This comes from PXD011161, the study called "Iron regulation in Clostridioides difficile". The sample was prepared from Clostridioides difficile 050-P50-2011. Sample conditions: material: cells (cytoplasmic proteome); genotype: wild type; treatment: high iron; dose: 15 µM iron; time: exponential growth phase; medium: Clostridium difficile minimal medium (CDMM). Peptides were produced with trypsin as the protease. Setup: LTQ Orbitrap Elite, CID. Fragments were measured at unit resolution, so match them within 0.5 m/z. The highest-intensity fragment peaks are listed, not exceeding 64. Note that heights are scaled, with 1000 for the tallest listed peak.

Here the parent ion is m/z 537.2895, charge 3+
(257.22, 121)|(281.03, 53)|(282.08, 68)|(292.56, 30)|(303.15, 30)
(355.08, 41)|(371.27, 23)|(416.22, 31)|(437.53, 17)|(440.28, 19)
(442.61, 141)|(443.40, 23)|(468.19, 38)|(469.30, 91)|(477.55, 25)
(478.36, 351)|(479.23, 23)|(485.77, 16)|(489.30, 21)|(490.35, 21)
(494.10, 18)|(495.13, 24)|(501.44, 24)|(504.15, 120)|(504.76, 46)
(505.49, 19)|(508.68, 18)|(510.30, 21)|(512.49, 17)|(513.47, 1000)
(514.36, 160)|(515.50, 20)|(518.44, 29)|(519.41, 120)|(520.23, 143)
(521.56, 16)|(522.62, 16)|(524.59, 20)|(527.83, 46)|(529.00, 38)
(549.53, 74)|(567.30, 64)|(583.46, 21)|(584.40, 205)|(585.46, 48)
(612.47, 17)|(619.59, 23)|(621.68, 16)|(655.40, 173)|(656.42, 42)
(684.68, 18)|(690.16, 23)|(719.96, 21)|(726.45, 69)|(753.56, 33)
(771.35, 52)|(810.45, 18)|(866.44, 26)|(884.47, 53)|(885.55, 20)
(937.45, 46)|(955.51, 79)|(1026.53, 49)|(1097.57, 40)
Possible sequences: {"EDQLVDALAAAPIAGR": "99%"}
Molecular formula: C69H116N20O24 | Theoretical neutral mass: 1608.8471 Da | From protein: Precursor of the S-layer proteins (slpA, Q183M8) | Residues: 648-663 | Protein's organism: Clostridioides difficile | Order taken from the database: E1-Q3, L4-A7, A14-R16
Peak annotations: 303.15: y3, 416.22: y4, 257.22: y5^2, 584.40: y6, 655.40: y7, 726.45: y8, 619.59: y13^2, 771.35: b7, 884.47: b8, 442.61: b8^2, 955.51: b9, 478.36: b9^2, 1026.53: b10, 1097.57: b11, 468.19: b4-H2O, 866.44: b8-H2O, 937.45: b9-H2O, 469.30: b9-H2O^2 or b4-NH3, 513.47: y11^2 or y5, 656.42: y7+i, 885.55: b8+i